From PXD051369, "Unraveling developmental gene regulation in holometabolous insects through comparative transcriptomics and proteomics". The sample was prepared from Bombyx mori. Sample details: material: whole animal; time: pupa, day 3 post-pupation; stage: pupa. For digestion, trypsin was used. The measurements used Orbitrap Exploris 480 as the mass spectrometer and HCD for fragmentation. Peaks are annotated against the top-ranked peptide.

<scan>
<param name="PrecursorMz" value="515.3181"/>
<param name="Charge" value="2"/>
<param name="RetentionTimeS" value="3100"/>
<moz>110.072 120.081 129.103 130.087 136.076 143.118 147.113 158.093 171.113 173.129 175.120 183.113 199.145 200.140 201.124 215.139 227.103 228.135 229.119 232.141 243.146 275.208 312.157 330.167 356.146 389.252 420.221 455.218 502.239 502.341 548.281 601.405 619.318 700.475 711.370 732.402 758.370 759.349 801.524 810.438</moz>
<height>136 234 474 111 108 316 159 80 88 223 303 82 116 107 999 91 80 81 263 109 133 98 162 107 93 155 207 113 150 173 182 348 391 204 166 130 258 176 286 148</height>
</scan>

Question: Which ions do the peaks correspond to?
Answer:
- 129.103: y1-H2O
- 130.087: y1-NH3
- 147.113: y1
- 201.124: a2
- 229.119: b2
- 275.208: y2
- 312.157: b3-H2O
- 330.167: b3
- 389.252: y3
- 502.341: y4
- 601.405: y5
- 700.475: y6
- 801.524: y7

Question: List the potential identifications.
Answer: DLTVVINKK
Assignment confidence: very high
Close rivals: nothing close
Probably mixed in: NLKPEEVIAQSGTR (3+, m/z 514.62): y1 175.120, b2 228.135, y4 420.221, y5 548.281, y6 619.318, b6 711.370, y7 732.402, b7 810.438